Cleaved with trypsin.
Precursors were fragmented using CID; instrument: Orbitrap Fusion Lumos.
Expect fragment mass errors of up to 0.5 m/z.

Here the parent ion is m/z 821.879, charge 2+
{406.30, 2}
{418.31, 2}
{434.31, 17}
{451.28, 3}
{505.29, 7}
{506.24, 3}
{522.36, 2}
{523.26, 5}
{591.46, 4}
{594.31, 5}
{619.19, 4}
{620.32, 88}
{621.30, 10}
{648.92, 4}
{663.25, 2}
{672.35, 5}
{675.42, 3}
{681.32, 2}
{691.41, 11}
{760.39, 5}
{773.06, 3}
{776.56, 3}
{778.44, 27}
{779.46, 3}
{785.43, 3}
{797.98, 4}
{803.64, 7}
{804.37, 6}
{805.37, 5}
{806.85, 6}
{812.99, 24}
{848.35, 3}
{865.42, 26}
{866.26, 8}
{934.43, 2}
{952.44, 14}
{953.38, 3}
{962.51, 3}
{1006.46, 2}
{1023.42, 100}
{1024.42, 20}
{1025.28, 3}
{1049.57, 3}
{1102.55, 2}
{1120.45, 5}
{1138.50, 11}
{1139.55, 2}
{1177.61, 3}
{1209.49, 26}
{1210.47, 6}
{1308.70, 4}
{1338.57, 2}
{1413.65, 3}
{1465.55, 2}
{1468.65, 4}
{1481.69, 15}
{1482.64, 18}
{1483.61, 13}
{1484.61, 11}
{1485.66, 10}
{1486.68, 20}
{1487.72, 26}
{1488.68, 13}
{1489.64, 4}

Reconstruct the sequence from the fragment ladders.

At charge 2+, a precursor m/z of 821.879 gives a neutral mass of 1641.743 Da.

y fragments, read from the C-terminus, starting with one water and one proton (19.018):
y 523.26: +504.24 = a stretch that the mass alone does not identify
y 594.31: +71.05 = A
y 681.32: +87.01 = S
y 865.42: +184.10 = a gap consistent with A + L/I, or P + S
y 952.44: +87.02 = S
y 1023.42: +70.98 = A
y 1138.50: +115.08 = D
y 1209.49: +70.99 = A
Remaining mass between the last y ion and MH+: 433.26 = E with the terminal +304.21

b ladder (N-terminus first), start = proton (1.007):
b1 434.31: +433.30 = E with the terminal +304.21
b2 505.29: +70.98 = A
b3 620.32: +115.03 = D
b4 691.41: +71.09 = A
b5 778.44: +87.03 = S
b7 962.51: +184.07 = a gap consistent with A + L/I, or P + S
b8 1049.57: +87.06 = S
b 1177.61: +128.04 = a gap consistent with Q, or A + G
b 1308.70: +131.09 = M
b 1468.65: +159.95 = C(+57.02)
Final b -> MH+ less water: 156.09 = R

Across the two ladders, b 1177.61 to the complement of y 523.26: 57.11 = G

Partial sequence: (+304.21)-EADAS<184.07>SAGMC(+57.02)R.

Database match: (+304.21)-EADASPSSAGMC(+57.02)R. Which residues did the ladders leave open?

184.07 Da is PS, whose residues add up to 184.085.
Peptide mass: 1641.741 Da (calculated).

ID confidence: 99%
Fragment matches:
* 523.26 = y4+
* 594.31 = y5+
* 681.32 = y6+
* 865.42 = y8+
* 952.44 = y9+
* 1023.42 = y10+
* 1138.50 = y11+
* 1209.49 = y12+
* 434.31 = b1+
* 505.29 = b2+
* 620.32 = b3+
* 691.41 = b4+
* 778.44 = b5+
* 962.51 = b7+
* 1049.57 = b8+
* 1177.61 = b10+
* 1308.70 = b11+
* 1468.65 = b12+
* 663.25 = y6-H2O+
* 848.35 = y8-NH3+
* 934.43 = y9-H2O+
* 1006.46 = y10-NH3+
* 760.39 = b5-H2O+
* 1102.55 = b9-H2O+
* 406.30 = a1+
* 812.99 = precursor-H2O++
* 621.30 = b3+ 13C
* 779.46 = b5+ 13C
* 866.26 = y8+ 13C
* 953.38 = y9+ 13C
* 1024.42 = y10+ 13C
* 1139.55 = y11+ 13C
* 1210.47 = y12+ 13C